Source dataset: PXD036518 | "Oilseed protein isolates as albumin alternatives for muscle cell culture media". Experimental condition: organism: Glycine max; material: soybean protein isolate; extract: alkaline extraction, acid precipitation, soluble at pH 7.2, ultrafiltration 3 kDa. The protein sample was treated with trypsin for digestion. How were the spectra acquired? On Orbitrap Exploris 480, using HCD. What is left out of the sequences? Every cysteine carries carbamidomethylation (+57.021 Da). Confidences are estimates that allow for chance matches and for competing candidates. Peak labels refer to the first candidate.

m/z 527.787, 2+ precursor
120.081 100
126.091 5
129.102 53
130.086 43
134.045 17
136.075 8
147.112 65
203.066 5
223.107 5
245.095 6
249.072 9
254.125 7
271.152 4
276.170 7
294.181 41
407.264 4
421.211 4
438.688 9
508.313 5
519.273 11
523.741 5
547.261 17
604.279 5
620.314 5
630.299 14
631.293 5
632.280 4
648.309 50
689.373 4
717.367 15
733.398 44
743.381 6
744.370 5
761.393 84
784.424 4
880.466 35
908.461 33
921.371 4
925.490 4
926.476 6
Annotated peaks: y1 +K 147.112; y2 +F 294.181; y3 +L 407.264; y4 +T 508.313; y6 +FE 784.424; b2 +NR 271.152; b4 +FE 547.261; b5 +T 648.309; b6 +L 761.393; b7 +F 908.461; y1-H2O 129.102; y1-NH3 130.086; y2-H2O 276.170; b2-NH3 254.125; b5-H2O 630.299; b6-H2O 743.381; b6-NH3 744.370; a5 620.314; a6 733.398; a7 880.466; precursor-NH3 2+ 519.273; F immonium 120.081
Candidate peptides: {"NRFETLFK": "very high, 99%"}
Formula: C49H75N13O13 | Backbone bonds with an ion: 5 of 7 | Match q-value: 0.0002 | Precursor neutral mass: 1053.559 Da | Termini: one end was not made by the enzyme | Order not shown by the fragments: N1-R2, F3-E4